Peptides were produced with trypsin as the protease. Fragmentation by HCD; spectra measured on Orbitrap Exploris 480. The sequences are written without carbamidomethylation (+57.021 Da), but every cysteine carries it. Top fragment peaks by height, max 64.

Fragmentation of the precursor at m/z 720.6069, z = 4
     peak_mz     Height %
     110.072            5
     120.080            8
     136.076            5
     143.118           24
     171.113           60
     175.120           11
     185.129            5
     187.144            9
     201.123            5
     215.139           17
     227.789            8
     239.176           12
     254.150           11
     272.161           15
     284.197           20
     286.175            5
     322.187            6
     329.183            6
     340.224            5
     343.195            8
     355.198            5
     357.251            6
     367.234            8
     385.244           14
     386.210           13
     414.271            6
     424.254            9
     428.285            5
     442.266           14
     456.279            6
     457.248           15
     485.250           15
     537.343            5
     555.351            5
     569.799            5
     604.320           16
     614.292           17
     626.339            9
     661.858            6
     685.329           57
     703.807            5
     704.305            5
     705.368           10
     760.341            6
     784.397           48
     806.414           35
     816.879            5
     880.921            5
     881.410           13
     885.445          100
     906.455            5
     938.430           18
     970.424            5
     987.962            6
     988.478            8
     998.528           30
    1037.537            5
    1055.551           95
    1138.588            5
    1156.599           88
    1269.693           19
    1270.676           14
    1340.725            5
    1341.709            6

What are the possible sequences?
DPYHETLNPDSHLIENVVTTFAPNR [almost certain, 99%]

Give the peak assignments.
Imm-H	110.072
Imm-F	120.080
Imm-Y	136.076
y1	175.120
y3	386.210
y4	457.248
y5	604.320
b12²⁺	703.807
b12²⁺ M+1	704.305
y6	705.368
b13²⁺	760.341
y7	806.414
b14²⁺	816.879
b15²⁺	881.410
b16²⁺	938.430
b8	970.424
b17²⁺	987.962
Looks chimeric with: VALTGLTVAEYFR/2 at m/z 720.39, with b2 171.113, b3 284.197, y2 322.187, b4 385.244, b5 442.266, y3 485.250, b6 555.351, y4 614.292, y5 685.329, y6 784.397, y7 885.445, y8 998.528, y9 1055.551, y10 1156.599, y12 1340.725